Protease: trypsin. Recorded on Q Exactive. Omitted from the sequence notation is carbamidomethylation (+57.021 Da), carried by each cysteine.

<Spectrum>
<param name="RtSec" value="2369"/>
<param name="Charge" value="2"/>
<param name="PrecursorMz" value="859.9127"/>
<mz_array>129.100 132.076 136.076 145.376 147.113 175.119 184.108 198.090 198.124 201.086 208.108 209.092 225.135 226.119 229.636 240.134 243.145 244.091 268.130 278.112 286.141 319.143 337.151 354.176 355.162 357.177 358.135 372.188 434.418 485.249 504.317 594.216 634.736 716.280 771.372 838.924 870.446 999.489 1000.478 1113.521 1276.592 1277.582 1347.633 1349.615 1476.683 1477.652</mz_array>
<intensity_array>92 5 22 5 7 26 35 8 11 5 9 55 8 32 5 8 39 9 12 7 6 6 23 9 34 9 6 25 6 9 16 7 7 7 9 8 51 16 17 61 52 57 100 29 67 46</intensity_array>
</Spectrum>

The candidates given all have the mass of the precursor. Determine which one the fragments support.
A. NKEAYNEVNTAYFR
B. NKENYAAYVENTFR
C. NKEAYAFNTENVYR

Result: A, NKEAYNEVNTAYFR.

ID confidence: 0.99
Marked peaks: 1347.633 is y11, 1476.683 is y12, 1113.521 is y9, 1276.592 is y10, 870.446 is y7, 243.145 is b2, 355.162 is b3-NH3, 226.119 is b2-NH3, 175.119 is y1, 372.188 is b3, 136.076 is imm(Y), 999.489 is y8, 771.372 is y6, 354.176 is b3-H2O, 244.091 is int(NE), 485.249 is y3, 225.135 is b2-H2O, 278.112 is int(YN), 201.086 is int(EA)